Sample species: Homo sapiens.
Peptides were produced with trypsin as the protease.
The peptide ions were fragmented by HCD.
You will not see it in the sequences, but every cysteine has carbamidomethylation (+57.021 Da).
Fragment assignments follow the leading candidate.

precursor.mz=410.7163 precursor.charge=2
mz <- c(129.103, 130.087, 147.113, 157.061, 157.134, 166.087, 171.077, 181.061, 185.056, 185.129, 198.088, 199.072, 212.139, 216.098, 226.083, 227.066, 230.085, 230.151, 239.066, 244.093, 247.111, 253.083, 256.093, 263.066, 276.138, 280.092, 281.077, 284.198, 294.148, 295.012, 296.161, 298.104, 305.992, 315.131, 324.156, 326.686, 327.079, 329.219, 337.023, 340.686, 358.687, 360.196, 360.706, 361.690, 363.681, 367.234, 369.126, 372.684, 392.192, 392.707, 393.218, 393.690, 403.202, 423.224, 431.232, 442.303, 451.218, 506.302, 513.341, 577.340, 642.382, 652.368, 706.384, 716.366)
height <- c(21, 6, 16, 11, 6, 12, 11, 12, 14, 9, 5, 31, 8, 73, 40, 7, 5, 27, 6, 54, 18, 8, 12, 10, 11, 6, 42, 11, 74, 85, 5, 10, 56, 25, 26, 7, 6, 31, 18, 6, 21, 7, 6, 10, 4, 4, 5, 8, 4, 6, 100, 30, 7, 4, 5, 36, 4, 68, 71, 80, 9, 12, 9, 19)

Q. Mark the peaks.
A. {"147.113": "y1 +K", "294.148": "y2 +M[+15.9949]", "393.218": "y3 +V", "506.302": "y4 +I", "577.340": "y5 +A", "706.384": "y6 +E", "244.093": "b2 +NE", "315.131": "b3 +A", "129.103": "y1-H2O", "130.087": "y1-NH3", "230.151": "y2-CH4SO", "276.138": "y2-H2O", "329.219": "y3-CH4SO", "442.303": "y4-CH4SO", "513.341": "y5-CH4SO", "642.382": "y6-CH4SO", "226.083": "b2-H2O", "227.066": "b2-NH3", "298.104": "b3-NH3", "216.098": "a2", "157.134": "int. AI-CO", "185.129": "int. AI", "247.111": "int. VM[+15.9949]", "284.198": "int. AIV", "360.196": "int. IVM[+15.9949]", "431.232": "int. AIVM[+15.9949]"}

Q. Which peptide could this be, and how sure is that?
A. NEAIVM[+15.9949]K
Chance of being right: 0.99
Runners-up: none close

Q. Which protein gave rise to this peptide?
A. Protein BCAP (ODF2L, Q9ULJ1), residues 226 to 232.

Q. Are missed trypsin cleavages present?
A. Missed sites: 0.

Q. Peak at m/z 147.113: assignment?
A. The m/z 147.113 peak is y1, meaning the last residue (K), charge 1+.

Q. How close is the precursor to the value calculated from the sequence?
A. m/z calculated: 410.7153. Resulting error: +2.4 ppm.